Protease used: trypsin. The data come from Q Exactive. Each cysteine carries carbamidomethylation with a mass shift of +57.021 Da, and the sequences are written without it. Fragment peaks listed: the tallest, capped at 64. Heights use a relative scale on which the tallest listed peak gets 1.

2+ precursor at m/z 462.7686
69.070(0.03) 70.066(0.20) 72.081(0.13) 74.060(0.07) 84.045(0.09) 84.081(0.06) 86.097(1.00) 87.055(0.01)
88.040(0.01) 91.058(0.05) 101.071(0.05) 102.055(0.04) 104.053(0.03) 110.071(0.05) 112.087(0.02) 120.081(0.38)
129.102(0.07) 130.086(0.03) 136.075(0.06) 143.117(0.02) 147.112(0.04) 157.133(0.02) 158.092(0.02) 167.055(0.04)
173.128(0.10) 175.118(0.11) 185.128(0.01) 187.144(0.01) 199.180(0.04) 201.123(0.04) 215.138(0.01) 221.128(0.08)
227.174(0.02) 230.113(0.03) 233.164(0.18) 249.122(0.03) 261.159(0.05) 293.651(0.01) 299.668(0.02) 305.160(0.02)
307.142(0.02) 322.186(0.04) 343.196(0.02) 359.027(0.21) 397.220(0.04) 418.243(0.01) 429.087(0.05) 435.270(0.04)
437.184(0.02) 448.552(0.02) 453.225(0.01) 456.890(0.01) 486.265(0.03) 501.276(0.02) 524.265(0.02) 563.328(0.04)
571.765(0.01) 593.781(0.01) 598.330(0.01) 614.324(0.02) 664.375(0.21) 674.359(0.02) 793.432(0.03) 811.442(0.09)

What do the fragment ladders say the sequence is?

The precursor, m/z 462.7686 with charge state 2+, has neutral mass 923.523 Da.

We read the y series from the C-terminus, starting from water plus a proton (19.018):
y1 175.118: +156.100 = R
y2 322.186: +147.068 = F
y3 435.270: +113.084 = L/I
y4 563.328: +128.058 = Q
y5 664.375: +101.047 = T
y6 811.442: +147.067 = F
MH+ - last y ion: 113.09 = L/I

Result: IFTQLFR, 923.523 Da (calculated). Note that the steps do not separate L from I.

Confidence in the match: 99%
Fragment matches: y1 at 175.118; y2 at 322.186; y3 at 435.270; y4 at 563.328; y5 at 664.375; y6 at 811.442; b2 at 261.159; y1-NH3 at 158.092; y2-NH3 at 305.160; y3-NH3 at 418.243; y6-H2O at 793.432; y6-H2O++ at 397.220; a2 at 233.164; FT-CO internal at 221.128; TQ internal at 230.113; FT internal at 249.122; TQL internal at 343.196; imm T at 74.060; imm Q-NH3 at 84.045; imm L/I at 86.097; imm Q at 101.071; imm R-NH3 at 112.087; imm F at 120.081